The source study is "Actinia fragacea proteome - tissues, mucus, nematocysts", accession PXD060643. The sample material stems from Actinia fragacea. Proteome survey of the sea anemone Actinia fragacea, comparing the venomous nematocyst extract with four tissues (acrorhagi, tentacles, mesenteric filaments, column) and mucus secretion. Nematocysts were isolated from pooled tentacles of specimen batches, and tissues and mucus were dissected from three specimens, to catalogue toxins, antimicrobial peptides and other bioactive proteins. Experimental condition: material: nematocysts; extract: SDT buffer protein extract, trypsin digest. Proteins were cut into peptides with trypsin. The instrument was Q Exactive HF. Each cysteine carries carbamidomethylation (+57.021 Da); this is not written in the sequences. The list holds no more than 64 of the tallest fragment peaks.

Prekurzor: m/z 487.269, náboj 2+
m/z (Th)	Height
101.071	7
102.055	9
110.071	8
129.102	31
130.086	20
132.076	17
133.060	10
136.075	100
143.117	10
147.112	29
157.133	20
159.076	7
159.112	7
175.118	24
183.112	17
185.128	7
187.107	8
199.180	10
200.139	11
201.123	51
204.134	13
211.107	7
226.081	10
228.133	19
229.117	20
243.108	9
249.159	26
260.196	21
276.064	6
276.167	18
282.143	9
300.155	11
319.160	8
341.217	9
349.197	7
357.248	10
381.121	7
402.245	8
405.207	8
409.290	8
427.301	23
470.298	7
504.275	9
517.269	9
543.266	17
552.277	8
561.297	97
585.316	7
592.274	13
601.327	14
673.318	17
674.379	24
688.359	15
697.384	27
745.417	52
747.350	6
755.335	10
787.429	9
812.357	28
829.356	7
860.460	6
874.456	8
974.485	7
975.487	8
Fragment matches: 175.12 y1; 276.17 y2; 405.21 y3; 504.28 y4; 561.30 y5; 674.38 y6; 745.42 y7; 229.12 b2; 300.16 b3; 211.11 b2-H2O; 282.14 b3-H2O; 102.06 a1; 201.12 a2; 341.22 int(VAIG)
Candidate peptides:
- EVAIGVETR 0.99
Modified residues: none | Calculated monoisotopic mass: 972.5240 Da | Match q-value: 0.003